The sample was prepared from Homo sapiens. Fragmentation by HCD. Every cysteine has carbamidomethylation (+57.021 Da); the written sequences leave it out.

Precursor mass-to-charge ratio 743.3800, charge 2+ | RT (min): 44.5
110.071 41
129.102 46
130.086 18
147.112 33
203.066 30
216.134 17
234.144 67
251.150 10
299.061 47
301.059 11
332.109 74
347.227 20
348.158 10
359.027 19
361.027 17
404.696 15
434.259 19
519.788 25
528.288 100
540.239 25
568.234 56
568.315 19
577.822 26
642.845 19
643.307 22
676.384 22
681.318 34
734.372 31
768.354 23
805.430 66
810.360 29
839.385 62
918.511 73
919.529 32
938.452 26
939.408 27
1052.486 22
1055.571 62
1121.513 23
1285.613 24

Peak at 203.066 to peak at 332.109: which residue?
The residue mass of glutamate (E) is 129.043, which matches the gap of 129.043.

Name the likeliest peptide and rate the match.
SDEVHLEELSLSK 0.90

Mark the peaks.
Imm-H at 110.071; y1-H2O at 129.102; y1-NH3 at 130.086; y1 at 147.112; b2 at 203.066; y2-H2O at 216.134; y2 at 234.144; HL internal at 251.150; b3 at 332.109; y3 at 347.227; y4 at 434.259; y9²⁺ at 528.288; a5 at 540.239; b5 at 568.234; y10²⁺ at 577.822; y6 at 676.384; b6 at 681.318; parent-H2O²⁺ at 734.372; y7 at 805.430; b7 at 810.360; y8 at 918.511; b8 at 939.408; b9 at 1052.486; y9 at 1055.571; b10-H2O at 1121.513

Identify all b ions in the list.
b2, b3, b5, b6, b7, b8 and b9.